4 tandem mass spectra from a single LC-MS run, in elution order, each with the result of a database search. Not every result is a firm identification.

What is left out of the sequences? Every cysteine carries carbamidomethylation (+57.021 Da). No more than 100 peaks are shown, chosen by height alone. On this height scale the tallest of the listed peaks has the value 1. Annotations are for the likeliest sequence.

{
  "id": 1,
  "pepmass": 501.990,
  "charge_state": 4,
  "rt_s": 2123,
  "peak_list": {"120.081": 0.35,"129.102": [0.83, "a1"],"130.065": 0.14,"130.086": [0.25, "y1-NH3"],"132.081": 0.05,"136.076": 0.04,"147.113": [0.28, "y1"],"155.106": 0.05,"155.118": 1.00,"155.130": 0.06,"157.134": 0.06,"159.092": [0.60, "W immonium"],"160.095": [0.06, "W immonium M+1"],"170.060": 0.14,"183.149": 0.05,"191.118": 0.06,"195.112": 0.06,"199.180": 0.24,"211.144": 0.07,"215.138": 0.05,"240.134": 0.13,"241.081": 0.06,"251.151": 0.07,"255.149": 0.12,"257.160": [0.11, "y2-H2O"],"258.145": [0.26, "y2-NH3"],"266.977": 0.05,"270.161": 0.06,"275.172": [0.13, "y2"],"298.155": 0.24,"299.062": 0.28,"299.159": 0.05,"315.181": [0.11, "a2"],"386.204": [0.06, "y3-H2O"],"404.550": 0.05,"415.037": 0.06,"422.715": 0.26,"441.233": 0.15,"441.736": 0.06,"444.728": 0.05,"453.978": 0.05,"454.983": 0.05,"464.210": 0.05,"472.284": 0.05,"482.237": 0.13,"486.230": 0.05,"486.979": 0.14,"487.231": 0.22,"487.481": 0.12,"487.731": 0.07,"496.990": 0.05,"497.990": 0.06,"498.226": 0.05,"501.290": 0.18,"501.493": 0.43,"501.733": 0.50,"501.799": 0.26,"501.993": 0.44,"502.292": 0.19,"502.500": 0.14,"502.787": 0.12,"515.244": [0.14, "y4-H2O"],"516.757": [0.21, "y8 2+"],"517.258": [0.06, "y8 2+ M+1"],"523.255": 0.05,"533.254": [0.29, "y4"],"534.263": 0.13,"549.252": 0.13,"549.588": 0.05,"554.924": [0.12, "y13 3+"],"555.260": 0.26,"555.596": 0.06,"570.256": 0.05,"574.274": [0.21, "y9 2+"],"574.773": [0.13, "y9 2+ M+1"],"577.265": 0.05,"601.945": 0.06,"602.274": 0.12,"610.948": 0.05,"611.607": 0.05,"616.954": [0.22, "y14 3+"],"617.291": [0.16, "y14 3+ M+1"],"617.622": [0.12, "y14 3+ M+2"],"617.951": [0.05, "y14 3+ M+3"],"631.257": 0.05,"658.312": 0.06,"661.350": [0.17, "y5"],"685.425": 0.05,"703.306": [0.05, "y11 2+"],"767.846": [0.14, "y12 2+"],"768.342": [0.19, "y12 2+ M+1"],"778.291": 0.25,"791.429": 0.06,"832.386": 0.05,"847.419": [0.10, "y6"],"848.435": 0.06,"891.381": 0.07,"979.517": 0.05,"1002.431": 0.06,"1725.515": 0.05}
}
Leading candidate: (carb)-LWKEEEDGQWKEEQK
Reliability: 0.99
Also possible: none close
Modified residues: carbamylation on the N-terminus
Source protein: Protein SEC13 homolog (SEC13, P55735)
Location: 193-207
Organism: Homo sapiens
Precursor neutral mass: 2003.931 Da

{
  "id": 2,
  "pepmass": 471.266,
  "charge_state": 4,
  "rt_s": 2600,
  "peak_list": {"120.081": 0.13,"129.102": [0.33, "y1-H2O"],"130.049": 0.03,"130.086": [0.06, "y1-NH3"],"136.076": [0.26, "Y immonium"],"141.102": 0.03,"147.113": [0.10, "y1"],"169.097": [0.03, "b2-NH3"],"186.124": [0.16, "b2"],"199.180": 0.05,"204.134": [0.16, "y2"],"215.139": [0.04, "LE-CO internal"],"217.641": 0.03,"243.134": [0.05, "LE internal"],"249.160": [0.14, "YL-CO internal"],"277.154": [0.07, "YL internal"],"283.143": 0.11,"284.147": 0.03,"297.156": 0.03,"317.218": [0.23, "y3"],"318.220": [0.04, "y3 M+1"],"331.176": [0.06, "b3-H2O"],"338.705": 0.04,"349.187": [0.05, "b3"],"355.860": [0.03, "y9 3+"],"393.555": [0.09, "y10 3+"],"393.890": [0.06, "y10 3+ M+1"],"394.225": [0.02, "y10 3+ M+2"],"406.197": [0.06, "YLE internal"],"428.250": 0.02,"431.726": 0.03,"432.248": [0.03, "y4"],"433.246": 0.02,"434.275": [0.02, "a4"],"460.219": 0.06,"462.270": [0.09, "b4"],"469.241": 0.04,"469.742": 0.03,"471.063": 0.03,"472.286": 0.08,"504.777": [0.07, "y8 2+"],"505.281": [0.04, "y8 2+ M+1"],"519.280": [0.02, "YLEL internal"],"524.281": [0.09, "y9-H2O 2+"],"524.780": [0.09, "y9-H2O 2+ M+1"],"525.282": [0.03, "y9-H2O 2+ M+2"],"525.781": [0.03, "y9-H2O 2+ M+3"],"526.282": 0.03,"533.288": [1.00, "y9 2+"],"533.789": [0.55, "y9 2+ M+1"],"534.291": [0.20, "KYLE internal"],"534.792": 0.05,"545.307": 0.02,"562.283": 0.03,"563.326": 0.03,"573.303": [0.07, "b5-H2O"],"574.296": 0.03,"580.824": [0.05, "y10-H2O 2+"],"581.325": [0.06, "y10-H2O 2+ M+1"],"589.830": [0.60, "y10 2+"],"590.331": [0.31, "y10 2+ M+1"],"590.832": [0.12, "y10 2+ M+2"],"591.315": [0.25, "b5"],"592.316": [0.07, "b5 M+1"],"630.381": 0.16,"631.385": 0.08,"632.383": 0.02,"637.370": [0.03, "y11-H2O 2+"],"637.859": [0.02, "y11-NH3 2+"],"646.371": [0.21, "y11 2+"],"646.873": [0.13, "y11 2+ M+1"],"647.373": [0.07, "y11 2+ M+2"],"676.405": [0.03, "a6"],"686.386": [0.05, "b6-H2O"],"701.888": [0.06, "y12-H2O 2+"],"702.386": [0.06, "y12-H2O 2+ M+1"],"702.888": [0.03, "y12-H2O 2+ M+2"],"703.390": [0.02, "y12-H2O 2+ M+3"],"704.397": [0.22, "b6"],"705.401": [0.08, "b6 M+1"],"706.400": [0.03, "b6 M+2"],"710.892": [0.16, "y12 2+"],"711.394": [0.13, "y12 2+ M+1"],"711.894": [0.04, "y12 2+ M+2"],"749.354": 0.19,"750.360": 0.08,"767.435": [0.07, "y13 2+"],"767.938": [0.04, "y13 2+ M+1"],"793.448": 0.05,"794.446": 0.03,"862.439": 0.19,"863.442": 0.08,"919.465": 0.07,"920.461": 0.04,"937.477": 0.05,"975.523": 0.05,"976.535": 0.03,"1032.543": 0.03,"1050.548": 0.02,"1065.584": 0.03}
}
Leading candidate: GKYLELLGYRKEDLGK
Reliability: 0.99
Also possible: none close
Modified residues: none
Source protein: Protein transport protein Sec31A (SEC31A, O94979)
Location: 487-502
Organism: Homo sapiens
Precursor neutral mass: 1881.035 Da

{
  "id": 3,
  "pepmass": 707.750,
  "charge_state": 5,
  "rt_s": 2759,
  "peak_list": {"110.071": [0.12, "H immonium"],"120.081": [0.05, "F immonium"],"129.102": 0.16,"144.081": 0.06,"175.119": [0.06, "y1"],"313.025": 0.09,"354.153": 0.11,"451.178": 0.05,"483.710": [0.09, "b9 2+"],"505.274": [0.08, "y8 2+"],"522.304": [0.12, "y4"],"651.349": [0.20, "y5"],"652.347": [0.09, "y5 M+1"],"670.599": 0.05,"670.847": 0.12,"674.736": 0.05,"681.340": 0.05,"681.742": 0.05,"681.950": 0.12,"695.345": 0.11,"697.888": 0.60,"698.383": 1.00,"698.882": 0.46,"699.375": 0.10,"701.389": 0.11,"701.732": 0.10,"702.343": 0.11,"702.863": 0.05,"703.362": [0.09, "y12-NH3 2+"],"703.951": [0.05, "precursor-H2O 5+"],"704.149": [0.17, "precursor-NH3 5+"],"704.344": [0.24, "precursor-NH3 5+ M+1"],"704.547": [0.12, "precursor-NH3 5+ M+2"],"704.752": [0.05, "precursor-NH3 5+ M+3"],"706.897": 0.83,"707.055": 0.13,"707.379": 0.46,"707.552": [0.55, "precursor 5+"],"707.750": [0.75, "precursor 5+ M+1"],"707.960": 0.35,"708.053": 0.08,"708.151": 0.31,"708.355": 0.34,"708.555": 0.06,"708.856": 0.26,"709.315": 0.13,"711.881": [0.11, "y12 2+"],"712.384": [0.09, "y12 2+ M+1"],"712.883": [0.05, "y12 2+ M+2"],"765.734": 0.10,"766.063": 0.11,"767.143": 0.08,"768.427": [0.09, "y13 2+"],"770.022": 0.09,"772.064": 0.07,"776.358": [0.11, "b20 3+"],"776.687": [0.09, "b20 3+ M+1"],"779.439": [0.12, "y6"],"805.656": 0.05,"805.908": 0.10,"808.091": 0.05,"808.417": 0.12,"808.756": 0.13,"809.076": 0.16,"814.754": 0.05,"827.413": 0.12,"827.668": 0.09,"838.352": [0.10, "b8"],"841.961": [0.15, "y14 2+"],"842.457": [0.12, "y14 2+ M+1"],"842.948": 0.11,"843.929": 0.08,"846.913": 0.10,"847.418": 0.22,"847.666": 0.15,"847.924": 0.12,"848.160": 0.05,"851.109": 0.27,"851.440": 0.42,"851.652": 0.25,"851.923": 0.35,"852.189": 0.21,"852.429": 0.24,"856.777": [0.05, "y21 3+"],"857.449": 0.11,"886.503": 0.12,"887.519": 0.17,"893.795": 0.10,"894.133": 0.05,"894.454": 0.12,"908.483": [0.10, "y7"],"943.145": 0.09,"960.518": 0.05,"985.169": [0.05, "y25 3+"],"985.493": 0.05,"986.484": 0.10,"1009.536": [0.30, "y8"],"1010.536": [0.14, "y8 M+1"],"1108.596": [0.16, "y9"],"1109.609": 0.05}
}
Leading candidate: MPSHQGAEQQQQQHHVFISQVVTEKEFLSR as its M+1 isotope
Reliability: 0.20
Also possible: MPSHQGAEQQQQ(deam)QHHVFISQVVTEKEFLSR 0.15; MPSHQGAEQQQ(deam)QQHHVFISQVVTEKEFLSR 0.15; MPSHQGAEQQQQQ(deam)HHVFISQVVTEKEFLSR 0.15
Precursor neutral mass: 3533.714 Da (M+1 peak)

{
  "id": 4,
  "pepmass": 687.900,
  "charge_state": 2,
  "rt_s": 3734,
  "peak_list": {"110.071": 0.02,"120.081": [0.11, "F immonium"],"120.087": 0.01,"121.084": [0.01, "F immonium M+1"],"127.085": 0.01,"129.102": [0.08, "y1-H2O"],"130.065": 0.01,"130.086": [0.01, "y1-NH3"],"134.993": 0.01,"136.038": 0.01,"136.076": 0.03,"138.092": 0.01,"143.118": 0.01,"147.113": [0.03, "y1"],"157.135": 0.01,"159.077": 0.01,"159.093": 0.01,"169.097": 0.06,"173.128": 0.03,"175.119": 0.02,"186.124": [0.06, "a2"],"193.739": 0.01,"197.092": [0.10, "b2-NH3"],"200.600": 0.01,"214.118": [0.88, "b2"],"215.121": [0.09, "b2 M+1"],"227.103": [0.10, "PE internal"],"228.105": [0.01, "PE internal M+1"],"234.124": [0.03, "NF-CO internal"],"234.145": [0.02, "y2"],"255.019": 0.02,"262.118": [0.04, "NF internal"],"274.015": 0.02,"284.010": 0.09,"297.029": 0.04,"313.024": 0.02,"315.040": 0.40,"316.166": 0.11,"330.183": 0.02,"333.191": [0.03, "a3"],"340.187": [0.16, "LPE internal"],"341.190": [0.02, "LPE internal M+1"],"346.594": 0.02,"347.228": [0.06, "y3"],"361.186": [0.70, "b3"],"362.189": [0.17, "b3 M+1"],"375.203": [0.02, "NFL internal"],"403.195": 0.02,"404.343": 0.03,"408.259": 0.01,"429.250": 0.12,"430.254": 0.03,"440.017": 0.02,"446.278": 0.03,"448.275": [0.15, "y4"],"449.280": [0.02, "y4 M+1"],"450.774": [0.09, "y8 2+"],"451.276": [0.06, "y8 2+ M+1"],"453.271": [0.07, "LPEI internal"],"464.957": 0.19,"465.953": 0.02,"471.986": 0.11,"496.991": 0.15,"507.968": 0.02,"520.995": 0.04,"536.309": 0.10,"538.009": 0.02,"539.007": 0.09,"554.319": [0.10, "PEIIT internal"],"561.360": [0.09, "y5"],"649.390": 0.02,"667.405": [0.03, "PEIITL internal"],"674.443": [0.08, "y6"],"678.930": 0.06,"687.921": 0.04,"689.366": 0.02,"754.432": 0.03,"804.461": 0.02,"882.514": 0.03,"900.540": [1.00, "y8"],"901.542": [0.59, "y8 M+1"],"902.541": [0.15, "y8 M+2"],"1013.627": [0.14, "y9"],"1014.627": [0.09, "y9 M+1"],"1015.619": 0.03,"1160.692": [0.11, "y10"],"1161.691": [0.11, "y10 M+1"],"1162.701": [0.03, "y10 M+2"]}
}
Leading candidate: VNFLPEIITLSK as its M+1 isotope
Reliability: 0.90
Also possible: none close
Modified residues: none
Source protein: Cytoplasmic dynein 1 heavy chain 1 (DYNC1H1, Q14204)
Location: 737-748
Organism: Homo sapiens
Precursor neutral mass: 1373.785 Da (M+1 peak)

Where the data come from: The specimen is from Homo sapiens. Cleavage enzyme: trypsin. Method used for fragmentation: HCD.